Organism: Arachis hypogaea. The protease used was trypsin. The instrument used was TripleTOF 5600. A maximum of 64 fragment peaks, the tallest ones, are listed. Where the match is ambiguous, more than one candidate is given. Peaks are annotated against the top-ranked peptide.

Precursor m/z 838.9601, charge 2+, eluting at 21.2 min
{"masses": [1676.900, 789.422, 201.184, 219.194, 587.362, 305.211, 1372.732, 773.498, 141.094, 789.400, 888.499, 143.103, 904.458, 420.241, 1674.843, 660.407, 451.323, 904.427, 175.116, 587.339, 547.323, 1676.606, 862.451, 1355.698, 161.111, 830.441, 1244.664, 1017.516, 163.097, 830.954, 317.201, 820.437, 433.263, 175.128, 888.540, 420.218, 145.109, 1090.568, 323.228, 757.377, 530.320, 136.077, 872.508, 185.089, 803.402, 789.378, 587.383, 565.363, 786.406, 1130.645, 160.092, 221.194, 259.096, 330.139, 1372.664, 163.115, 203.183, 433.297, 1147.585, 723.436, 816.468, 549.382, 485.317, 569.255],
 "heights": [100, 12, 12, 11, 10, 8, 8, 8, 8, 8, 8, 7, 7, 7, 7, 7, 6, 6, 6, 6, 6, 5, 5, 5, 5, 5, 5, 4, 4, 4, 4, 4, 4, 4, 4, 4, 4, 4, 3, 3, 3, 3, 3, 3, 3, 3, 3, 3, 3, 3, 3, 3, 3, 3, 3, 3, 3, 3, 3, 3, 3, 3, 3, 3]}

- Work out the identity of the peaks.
  175.116: y1; 305.211: cleaved tag; 433.263: b1; 530.320: y4; 547.323: b2; 587.362: y5; 660.407: b3; 789.400: y7; 830.441: precursor-NH3++; 888.499: b5; 904.427: y8; 1017.516: y9; 1090.568: b7; 1147.585: b8; 1244.664: y11; 1676.900: precursor

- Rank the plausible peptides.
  {"[+304.2054]-QNLIN[+0.9840]SDGIIER": "99%"}

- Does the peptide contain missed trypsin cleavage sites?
  No.